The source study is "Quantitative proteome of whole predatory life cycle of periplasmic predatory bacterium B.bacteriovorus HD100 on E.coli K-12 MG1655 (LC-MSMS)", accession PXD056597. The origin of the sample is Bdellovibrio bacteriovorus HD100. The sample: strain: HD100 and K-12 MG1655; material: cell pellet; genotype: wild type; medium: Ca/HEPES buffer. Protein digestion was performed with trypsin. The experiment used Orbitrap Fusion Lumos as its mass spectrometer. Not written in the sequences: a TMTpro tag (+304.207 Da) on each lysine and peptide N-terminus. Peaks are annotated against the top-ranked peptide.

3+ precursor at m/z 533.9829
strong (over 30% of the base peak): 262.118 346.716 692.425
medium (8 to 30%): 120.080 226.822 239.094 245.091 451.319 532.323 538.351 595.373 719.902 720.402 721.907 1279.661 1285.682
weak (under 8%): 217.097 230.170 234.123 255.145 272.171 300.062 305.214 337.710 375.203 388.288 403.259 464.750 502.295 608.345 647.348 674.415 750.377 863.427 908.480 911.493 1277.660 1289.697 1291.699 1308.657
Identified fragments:
y2+ +PR	272.17
y4+ +FI	532.32
y5+ +D	647.35
y7+ +SE	863.43
b5++	608.35
y2-NH3+	255.15
imm. F	120.08
whole tag	305.21
Proposed peptide: KSEDFIPR (90%)
Mods: only the fixed ones | Monoisotopic mass: 1598.9277 Da | Error: -0.5 ppm | Share of listed intensity explained: 12% | Organism: Bdellovibrio bacteriovorus | Observed mass: 1598.927 Da